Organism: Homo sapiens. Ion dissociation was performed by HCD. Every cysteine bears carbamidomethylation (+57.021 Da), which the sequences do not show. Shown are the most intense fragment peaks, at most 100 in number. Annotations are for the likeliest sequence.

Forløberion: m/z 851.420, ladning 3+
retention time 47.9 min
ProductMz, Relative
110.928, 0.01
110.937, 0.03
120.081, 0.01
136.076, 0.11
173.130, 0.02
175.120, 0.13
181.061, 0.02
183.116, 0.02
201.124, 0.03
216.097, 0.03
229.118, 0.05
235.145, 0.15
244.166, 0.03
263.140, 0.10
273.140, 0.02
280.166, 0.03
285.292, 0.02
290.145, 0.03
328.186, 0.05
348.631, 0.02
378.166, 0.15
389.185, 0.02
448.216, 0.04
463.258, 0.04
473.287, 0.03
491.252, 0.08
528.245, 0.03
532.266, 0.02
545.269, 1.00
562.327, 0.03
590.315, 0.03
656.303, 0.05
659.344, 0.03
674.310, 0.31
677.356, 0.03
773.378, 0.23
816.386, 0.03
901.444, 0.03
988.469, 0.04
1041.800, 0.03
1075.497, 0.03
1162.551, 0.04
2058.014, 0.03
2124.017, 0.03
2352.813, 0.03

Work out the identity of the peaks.
175.120 is y1+, 290.145 is y2+, 448.216 is y4+, 545.269 is y5+, 273.140 is y5++, 674.310 is y6+, 773.378 is y7+, 901.444 is y8+, 988.469 is y9+, 1075.497 is y10+, 1162.551 is y11+, 263.140 is b2+, 378.166 is b3+, 491.252 is b4+, 590.315 is b5+, 677.356 is b6+, 216.097 is y4-NH3++, 528.245 is y5-NH3+, 656.303 is y6-H2O+, 659.344 is b6-H2O+, 235.145 is a2+, 463.258 is a4+, 562.327 is a5+, 173.130 is SL-CO internal, 201.124 is SL internal, 229.118 is DL internal, 328.186 is VDL internal, 136.076 is Y immonium

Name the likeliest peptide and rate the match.
YVDLVSSLSPSLESSSQVEPGTDR
Probability: 0.99

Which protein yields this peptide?
Enoyl-CoA delta isomerase 2 (ECI2, O75521), residues 111 to 134.

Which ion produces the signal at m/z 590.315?
For m/z 590.315, the assignment is b5+: the first 5 residues (YVDLV), charge 1+.

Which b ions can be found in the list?
b2, b3, b4, b5 and b6.

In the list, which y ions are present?
y1, y2, y4, y5, y6, y7, y8, y9, y10 and y11.